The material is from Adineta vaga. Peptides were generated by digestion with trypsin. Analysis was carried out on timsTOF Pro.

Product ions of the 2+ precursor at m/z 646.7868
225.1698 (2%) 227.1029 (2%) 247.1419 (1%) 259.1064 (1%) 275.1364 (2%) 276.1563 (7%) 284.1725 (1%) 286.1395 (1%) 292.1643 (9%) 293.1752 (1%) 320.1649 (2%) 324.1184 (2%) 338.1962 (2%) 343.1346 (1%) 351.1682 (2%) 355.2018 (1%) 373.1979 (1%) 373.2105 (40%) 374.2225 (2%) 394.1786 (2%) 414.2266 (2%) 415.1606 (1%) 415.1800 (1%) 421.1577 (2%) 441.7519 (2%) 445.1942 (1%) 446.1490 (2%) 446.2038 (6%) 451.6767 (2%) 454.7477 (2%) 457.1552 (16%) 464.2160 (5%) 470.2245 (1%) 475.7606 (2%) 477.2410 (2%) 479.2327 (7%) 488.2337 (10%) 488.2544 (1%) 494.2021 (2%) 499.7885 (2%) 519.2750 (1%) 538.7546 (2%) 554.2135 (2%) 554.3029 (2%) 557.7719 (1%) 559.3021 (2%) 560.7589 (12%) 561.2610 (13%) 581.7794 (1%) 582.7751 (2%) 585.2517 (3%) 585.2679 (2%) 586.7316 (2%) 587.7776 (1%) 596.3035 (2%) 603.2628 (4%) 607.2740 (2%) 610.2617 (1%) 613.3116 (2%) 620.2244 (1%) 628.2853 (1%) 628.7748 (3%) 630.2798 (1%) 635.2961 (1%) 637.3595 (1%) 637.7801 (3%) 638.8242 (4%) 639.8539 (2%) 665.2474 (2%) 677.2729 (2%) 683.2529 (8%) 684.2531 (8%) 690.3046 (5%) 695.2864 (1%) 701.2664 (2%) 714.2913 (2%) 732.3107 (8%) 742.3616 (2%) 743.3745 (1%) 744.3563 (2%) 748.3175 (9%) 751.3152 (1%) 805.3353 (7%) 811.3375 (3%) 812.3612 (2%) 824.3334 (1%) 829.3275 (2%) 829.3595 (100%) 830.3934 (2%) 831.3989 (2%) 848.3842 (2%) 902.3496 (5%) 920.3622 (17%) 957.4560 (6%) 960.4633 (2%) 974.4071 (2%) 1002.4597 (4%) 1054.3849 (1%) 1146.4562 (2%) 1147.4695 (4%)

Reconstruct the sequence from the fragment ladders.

Precursor m/z 646.7868, charge 2+, neutral mass 1291.559 Da.

y series (read from the C-terminus; start 19.018, water plus a proton):
y2 276.1563: +257.1385 = a mass that would fit E + K, or R + T
y3 373.2105: +97.0542 = P
y4 488.2337: +115.0232 = D
y5 603.2628: +115.0291 = D
y6 732.3107: +129.0479 = E
y7 829.3595: +97.0488 = P
y8 957.4560: +128.0965 = K
Gap from the last y ion to MH+: 335.11 = residues left unassigned

b ions: N-terminus first, starting mass one proton (1.007):
b 464.2160: +463.2087 = residues left unassigned
b 561.2610: +97.0450 = P
b 690.3046: +129.0436 = E
b 805.3353: +115.0307 = D
b 920.3622: +115.0269 = D
b 1146.4562: +226.0940 = a mass that would fit E + P
Spacing between the final b ion and MH+ minus water: 128.10 = K

Joining the ladders at b 1146.4562 and y 276.1563: 129.04 = E

These singly charged ions give only part of the sequence: [335.11 Da]KPEDDPEK.

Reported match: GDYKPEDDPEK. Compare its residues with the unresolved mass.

- GDY: calculated 335.112, observed 335.11
Whole peptide: calculated 1291.557 Da, measured 1291.559.

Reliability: high, 99%
Ions assigned:
227.1029  int(PE)
276.1563  y(2)
292.1643  int(YK)
355.2018  y(3)-18
373.2105  y(3)
415.1800  y(7)(2+)
446.2038  b(4)-18
451.6767  b(8)-18(2+)
457.1552  int(PEDD)
464.2160  b(4)
470.2245  y(4)-18
479.2327  y(8)(2+)
488.2337  y(4)
554.2135  int(PEDDP)
560.7589  y(9)(2+)
561.2610  b(5)
585.2517  y(5)-18
603.2628  y(5)
637.7801  precursor-18(2+)
683.2529  int(PEDDPE)
690.3046  b(6)
714.2913  y(6)-18
732.3107  y(6)
805.3353  b(7)
811.3375  y(7)-18
829.3595  y(7)
902.3496  b(8)-18
920.3622  b(8)
957.4560  y(8)
1146.4562  b(10)